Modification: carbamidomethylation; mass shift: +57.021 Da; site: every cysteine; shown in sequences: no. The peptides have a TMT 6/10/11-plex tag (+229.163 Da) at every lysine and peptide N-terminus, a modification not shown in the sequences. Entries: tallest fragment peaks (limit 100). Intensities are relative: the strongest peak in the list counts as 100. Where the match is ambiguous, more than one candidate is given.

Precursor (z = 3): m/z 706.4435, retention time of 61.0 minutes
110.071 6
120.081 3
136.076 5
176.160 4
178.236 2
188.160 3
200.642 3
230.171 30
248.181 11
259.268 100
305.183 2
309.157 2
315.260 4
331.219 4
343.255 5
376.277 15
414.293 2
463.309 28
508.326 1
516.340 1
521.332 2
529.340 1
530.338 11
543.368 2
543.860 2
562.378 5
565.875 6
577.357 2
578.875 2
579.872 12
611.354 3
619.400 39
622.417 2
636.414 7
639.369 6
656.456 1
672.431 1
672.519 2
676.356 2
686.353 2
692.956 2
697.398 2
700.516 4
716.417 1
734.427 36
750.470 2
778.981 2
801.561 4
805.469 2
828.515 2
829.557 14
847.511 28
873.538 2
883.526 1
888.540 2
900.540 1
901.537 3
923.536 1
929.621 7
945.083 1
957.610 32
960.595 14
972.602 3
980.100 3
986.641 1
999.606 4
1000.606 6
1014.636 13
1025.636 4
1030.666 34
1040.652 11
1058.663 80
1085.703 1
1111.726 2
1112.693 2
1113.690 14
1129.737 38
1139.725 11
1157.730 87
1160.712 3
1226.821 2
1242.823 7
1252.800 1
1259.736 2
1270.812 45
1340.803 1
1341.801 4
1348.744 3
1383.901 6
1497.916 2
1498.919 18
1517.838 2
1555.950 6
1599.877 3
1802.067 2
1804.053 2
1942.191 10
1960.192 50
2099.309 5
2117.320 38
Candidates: {"LKEQTVIIN(+0.98)GVSK": "99%"}
Modified residues: deamidation on N9
Chemical formula: C87[13C]12H172N19[15N]3O27
Calculated monoisotopic mass: 2116.3076 Da
Precursor error: +0.5 ppm
Explained intensity: 64%
Cleavages seen: 12 of 12
Organism: Bacillus subtilis
Precursor neutral mass: 2116.309 Da
Order not fixed by the main ion series: none
Interpreted peaks: 376.28 y_1+ | 463.31 y_2+ | 562.38 y_3+ | 619.40 y_4+ | 734.43 y_5+ | 847.51 y_6+ | 960.60 y_7+ | 530.34 y_8++ | 1160.71 y_9+ | 343.26 b_1+ | 700.52 b_2+ | 829.56 b_3+ | 957.61 b_4+ | 1058.66 b_5+ | 1157.73 b_6+ | 1270.81 b_7+ | 1383.90 b_8+ | 1498.92 b_9+ | 1555.95 b_10+ | 716.42 y_5-H2O+ | 521.33 y_8-H2O++ | 1040.65 b_5-H2O+ | 1139.73 b_6-H2O+ | 1252.80 b_7-H2O+ | 315.26 a_1+ | 672.52 a_2+ | 801.56 a_3+ | 929.62 a_4+ | 1030.67 a_5+ | 1129.74 a_6+ | 1242.82 a_7+ | 2117.32 p+ | 230.17 cleaved tag

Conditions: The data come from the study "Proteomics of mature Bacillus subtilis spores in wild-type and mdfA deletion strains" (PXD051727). Sample origin: Bacillus subtilis PY79. Sample details: strain: PY79; material: mature spores; extract: high pH reversed-phase peptide fraction; fraction: 6. Proteins were digested with trypsin. Instrument: Orbitrap Fusion.